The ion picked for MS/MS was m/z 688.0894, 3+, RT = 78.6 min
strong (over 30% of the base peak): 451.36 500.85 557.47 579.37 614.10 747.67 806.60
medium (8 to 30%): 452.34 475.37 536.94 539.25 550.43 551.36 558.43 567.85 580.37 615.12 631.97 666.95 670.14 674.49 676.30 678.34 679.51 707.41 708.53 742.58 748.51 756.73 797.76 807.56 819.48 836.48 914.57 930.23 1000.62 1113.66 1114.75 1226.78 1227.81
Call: [TMTpro]-NLQLNLLLEQQK[TMTpro] (confident, 99%)
PTMs: a TMTpro tag on the N-terminus and a TMTpro tag on K12; Intensity explained: 70%; Cleavages seen: 6 of 11; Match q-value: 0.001; Protein: A-kinase anchor protein 9 (AKAP9, Q99996); Location: 3256-3267; Species: Homo sapiens; Observed mass: 2061.246 Da; Order not shown by the fragments: N1-L6
Matched peaks:
y1 451.36
y2 579.37
y3 707.41
y4 836.48
y5++ 475.37
b6 1000.62
b6++ 500.85
b7 1113.66
b7++ 557.47
b8 1226.78
b8++ 614.10
b9++ 678.34
b10++ 742.58
b11++ 806.60
y4-NH3 819.48
y1 isotope 452.34
y2 isotope 580.37
y3 isotope 708.53
b7 isotope 1114.75
b8 isotope 1227.81

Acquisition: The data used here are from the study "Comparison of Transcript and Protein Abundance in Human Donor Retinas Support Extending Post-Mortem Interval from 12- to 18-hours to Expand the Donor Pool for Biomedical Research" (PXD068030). Taxon: Homo sapiens. The peptides result from digestion with trypsin. The instrument was Orbitrap Eclipse, and the fragmentation method was CID. Low-resolution MS/MS; allow 0.5 m/z on fragment masses.